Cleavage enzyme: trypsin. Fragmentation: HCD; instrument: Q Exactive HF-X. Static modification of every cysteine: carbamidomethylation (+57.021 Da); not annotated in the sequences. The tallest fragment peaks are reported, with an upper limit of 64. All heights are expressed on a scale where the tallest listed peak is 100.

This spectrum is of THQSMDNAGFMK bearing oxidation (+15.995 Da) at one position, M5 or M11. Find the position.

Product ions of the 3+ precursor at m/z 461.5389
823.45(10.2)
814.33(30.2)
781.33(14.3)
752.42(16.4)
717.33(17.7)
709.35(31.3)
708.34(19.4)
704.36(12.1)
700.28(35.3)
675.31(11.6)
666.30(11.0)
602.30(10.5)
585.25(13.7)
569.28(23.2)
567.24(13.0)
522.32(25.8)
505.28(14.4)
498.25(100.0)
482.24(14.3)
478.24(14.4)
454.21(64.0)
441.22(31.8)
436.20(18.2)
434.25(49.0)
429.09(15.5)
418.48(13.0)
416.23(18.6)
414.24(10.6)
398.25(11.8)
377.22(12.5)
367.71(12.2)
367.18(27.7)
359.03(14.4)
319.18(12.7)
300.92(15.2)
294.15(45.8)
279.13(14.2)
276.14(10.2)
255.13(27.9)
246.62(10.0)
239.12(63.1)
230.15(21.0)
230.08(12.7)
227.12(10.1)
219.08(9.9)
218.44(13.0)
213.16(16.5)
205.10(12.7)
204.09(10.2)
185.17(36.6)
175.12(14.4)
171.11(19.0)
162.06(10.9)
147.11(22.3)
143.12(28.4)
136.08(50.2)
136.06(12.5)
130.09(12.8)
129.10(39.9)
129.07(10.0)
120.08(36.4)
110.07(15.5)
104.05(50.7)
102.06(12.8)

Looking at y2 at 294.15, y4 at 498.25 and b6 at 700.28, the match is with M11, not with M5. It sits on M11: THQSMDNAGFM[+15.9949]K.

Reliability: 99%
Fragment assignments: 104.05 = immonium M | 110.07 = immonium H | 120.08 = immonium F | 129.07 = int AG | 129.10 = y1-H2O | 130.09 = y1-NH3 | 147.11 = y1 | 205.10 = int GF | 219.08 = int SM | 230.08 = int DN | 230.15 = y2-CH4SO | 239.12 = b2 | 276.14 = y2-H2O | 294.15 = y2 | 367.18 = b3 | 377.22 = y3-CH4SO | 434.25 = y4-CH4SO | 436.20 = b4-H2O | 441.22 = y3 | 454.21 = b4 | 498.25 = y4 | 567.24 = b5-H2O | 569.28 = y5 | 585.25 = b5 | 666.30 = y6-NH3 | 700.28 = b6 | 781.33 = y7-NH3 | 814.33 = b7